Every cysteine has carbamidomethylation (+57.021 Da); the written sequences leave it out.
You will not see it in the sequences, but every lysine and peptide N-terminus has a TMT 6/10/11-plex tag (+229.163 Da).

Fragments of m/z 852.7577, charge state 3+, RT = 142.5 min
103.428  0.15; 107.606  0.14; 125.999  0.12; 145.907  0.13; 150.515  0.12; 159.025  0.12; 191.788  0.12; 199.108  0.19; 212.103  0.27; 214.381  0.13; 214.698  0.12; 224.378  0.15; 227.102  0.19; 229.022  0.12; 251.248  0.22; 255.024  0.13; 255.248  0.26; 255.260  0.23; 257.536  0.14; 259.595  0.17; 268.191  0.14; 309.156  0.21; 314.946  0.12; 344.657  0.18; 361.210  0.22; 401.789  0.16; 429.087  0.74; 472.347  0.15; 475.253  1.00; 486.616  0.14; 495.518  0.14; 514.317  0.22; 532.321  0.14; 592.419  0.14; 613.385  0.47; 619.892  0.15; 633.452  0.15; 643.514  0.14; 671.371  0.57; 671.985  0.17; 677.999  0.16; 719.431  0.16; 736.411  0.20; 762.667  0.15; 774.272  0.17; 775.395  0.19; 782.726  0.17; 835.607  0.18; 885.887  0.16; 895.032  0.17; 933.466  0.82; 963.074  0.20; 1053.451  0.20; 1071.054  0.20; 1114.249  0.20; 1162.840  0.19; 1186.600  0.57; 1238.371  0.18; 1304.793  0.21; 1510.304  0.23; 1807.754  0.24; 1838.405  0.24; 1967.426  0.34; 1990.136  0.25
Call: MNPVFDEPPNPTNVEETLQR, probability 0.90
Error: -0.6 ppm
Intensity explained: 25%
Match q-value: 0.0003
Protein match: Tropomodulin 2 (A0A3Q2E431)
Species: Cyprinodon variegatus
Observed mass: 2555.251 Da
Order not fixed by the main ion series: P3-V4, F5-D6, E7-N10, P11-V14, E15-R20
Annotation: y6 (775.40), y10 (1186.60), b1 (361.21), b2 (475.25), b4 (671.37), b6 (933.47), internal-PPN (309.16)

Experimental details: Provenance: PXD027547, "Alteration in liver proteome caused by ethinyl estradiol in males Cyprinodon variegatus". The sample is from Cyprinodon variegatus. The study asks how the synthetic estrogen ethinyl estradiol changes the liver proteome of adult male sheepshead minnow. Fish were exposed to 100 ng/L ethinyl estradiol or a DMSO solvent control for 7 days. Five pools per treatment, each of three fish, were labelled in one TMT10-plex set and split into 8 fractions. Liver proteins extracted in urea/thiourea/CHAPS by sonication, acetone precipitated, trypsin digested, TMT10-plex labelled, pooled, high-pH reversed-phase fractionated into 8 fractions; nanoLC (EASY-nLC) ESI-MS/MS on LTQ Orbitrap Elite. Sample details: run type: fraction series; material: liver; sex: male; TMT mix: 5 ethinyl estradiol 100 ng/L pools and 5 solvent control (DMSO) pools; time: 7 days exposure. The proteins had been digested by trypsin. Mass spectrometer: LTQ Orbitrap Elite.